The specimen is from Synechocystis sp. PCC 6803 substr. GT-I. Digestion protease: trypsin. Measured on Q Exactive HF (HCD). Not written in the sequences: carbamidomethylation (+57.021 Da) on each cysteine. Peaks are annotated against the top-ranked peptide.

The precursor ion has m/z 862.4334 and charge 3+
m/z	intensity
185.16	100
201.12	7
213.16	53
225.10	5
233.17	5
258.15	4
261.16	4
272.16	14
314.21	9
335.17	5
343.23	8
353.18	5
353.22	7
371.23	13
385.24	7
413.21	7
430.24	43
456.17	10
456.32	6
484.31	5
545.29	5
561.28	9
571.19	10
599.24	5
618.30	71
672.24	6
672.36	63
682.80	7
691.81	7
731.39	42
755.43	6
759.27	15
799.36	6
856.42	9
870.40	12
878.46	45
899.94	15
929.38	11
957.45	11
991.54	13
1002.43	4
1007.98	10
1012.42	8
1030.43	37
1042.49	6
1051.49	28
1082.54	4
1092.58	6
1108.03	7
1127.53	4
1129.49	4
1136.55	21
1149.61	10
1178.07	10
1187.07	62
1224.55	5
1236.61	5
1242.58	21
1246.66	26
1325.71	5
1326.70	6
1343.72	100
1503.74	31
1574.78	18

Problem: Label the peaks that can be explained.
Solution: 185.16: a2, 201.12: VT internal, 213.16: b2, 225.10: SH internal, 233.17: LF-CO internal, 258.15: VTG internal, 261.16: LF internal, 272.16: TGL internal, 314.21: b3, 343.23: a4, 353.18: PPGT internal, 353.22: b4-H2O, 371.23: b4, 413.21: y4-NH3, 430.24: y4, 456.17: SHAC internal, 456.32: a5, 484.31: b5, 561.28: y5, 618.30: y6, 672.36: y13²⁺, 731.39: y7, 856.42: y16²⁺, 878.46: y8, 899.94: y17²⁺, 957.45: y18²⁺, 991.54: y9, 1007.98: y19²⁺, 1042.49: y20-H2O²⁺, 1051.49: y20²⁺, 1082.54: b11, 1092.58: y10, 1108.03: y21²⁺, 1127.53: y22-H2O²⁺, 1136.55: y22²⁺, 1149.61: y11, 1178.07: y23-H2O²⁺, 1187.07: y23²⁺, 1236.61: y24²⁺, 1242.58: b12, 1246.66: y12, 1325.71: y13-H2O, 1326.70: y13-NH3, 1343.72: y13, 1503.74: y14, 1574.78: y15

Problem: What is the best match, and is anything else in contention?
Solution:
  IVTGLSTN(deam)SHACPPGTLFIGMPGTR, probability 0.99

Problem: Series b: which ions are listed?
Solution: b2, b3, b4, b5, b11 and b12.

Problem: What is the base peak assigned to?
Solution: It is a2 at m/z 185.16: the first 2 residues (IV), charge 1+, minus CO.